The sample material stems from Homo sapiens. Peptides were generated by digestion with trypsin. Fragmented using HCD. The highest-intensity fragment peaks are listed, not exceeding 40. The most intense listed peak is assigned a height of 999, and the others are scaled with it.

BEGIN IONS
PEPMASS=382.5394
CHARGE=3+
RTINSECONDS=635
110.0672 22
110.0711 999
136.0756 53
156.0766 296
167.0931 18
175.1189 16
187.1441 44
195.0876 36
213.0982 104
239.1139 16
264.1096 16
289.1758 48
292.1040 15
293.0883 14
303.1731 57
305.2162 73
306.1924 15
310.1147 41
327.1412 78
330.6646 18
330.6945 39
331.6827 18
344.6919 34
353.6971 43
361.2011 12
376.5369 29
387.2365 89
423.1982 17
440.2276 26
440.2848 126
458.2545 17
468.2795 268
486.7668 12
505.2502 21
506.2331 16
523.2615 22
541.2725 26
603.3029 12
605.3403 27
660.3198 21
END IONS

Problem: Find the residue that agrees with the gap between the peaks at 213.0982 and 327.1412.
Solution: Delta = 114.0430; match: asparagine (N) (residue mass 114.0429).

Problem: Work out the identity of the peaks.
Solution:
immonium H 110.0711
immonium Y 136.0756
y1+ 156.0766
y2-H2O+ 195.0876
y2+ 213.0982
HT internal 239.1139
b2++ 303.1731
tag ion 305.2162
y3-NH3+ 310.1147
y3+ 327.1412
y6-H2O++ 330.6646
b3-H2O++ 344.6919
b3++ 353.6971
parent-H2O+++ 376.5369
y4-NH3+ 423.1982
y4+ 440.2276
a1+ 440.2848
b5-H2O++ 458.2545
b1+ 468.2795
b6-H2O++ 486.7668
y5-H2O+ 523.2615
y5+ 541.2725
b2+ 605.3403
y6-H2O+ 660.3198

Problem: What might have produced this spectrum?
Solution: [TMTpro]-YHTINGH
Certainty: high